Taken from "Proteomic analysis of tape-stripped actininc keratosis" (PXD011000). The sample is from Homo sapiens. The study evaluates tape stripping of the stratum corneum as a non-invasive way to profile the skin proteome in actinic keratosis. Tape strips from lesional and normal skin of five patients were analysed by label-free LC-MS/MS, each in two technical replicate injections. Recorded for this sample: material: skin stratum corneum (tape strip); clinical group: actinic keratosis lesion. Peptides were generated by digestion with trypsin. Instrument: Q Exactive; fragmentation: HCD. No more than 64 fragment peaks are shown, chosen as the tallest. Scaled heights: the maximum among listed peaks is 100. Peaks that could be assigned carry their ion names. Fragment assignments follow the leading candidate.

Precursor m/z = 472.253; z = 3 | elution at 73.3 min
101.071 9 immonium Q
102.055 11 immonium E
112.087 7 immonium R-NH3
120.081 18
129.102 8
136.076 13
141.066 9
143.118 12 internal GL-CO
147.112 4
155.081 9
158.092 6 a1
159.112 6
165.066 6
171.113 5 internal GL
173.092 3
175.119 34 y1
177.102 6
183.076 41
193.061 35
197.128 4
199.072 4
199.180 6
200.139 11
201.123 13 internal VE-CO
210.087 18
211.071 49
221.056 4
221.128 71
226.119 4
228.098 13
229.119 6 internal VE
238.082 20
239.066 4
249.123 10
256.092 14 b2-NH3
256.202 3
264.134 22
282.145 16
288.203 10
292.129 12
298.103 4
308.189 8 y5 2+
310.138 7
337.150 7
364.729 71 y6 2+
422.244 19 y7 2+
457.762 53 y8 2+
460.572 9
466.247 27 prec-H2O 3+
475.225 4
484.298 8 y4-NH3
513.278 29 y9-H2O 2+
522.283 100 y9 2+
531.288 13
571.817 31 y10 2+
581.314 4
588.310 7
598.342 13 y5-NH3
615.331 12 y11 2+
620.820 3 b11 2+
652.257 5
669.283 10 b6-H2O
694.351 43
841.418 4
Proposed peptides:
#1 (cam)-QSVEADINGLRR | 75%